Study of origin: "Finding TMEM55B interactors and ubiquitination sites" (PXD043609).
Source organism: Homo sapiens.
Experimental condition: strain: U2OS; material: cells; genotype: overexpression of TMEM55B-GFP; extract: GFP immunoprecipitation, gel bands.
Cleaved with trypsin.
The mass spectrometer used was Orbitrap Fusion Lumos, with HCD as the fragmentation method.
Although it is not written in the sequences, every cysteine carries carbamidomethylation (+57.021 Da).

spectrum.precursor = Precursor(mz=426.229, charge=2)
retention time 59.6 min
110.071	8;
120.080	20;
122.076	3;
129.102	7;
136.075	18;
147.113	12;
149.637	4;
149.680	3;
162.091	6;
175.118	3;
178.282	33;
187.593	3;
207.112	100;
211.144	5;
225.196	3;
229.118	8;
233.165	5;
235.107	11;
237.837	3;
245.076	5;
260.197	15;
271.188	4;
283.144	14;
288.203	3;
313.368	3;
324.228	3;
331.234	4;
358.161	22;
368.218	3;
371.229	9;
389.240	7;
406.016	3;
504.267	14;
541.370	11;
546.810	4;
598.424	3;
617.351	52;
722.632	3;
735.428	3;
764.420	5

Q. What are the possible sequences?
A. SFLDELK
Assignment confidence: 0.99

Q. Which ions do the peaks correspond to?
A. 147.113 y1+, 260.197 y2+, 389.240 y3+, 504.267 y4+, 617.351 y5+, 764.420 y6+, 235.107 b2+, 129.102 y1-H2O+, 371.229 y3-H2O+, 207.112 a2+, 229.118 internal-LD, 245.076 internal-DE, 358.161 internal-LDE, 120.080 Imm-F